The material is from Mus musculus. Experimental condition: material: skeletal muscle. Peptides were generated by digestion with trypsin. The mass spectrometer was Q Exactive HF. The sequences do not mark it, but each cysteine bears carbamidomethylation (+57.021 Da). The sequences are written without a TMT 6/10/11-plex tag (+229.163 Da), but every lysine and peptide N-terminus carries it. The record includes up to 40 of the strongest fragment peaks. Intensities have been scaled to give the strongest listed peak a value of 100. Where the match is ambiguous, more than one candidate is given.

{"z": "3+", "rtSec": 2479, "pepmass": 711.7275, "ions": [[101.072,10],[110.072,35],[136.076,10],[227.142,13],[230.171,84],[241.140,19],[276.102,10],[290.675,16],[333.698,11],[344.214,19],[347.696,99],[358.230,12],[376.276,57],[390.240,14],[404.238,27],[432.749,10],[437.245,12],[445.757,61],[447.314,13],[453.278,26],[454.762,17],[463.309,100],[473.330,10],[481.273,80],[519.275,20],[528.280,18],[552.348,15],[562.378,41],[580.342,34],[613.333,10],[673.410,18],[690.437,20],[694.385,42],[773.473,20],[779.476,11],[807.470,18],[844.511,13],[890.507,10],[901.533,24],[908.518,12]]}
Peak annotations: 101.072 (Q immonium) | 110.072 (H immonium) | 230.171 (whole tag) | 241.140 (b3^2+) | 276.102 (internal M[Oxidation]Q) | 290.675 (b4^2+) | 344.214 (b2) | 347.696 (b5^2+) | 376.276 (y1) | 404.238 (b6^2+) | 445.757 (b7-H2O^2+) | 453.278 (a3) | 454.762 (b7^2+) | 463.309 (y2) | 481.273 (b3) | 519.275 (b8-H2O^2+) | 528.280 (b8^2+) | 552.348 (a4) | 562.378 (y3) | 580.342 (b4) | 613.333 (b10^2+) | 673.410 (y4-NH3) | 690.437 (y4) | 694.385 (b5) | 773.473 (y5-CH4SO) | 779.476 (a6) | 807.470 (b6) | 844.511 (y6-CH4SO) | 890.507 (b7-H2O) | 901.533 (y7-CH4SO) | 908.518 (b7)
Proposed peptide: GGHVNLTM[Oxidation]LGAM[Oxidation]QVSK
Assignment confidence: 99%
Modifications: oxidation on M8 and oxidation on M12; Molecular formula: C85[13C]8H159N23[15N]2O27S2; Calculated monoisotopic mass: 2132.1488 Da; Precursor mass error: +5.6 ppm; Explained intensity: 90%; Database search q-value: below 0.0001; From protein: Succinyl-CoA:3-ketoacid coenzyme A transferase 1, mitochondrial (Oxct1, Q9D0K2); Protein positions: 391-406; Taxon: Mus musculus; Neutral mass: 2132.161 Da; Stretches of unproven order: G1-G2, L9-G10, A11-M12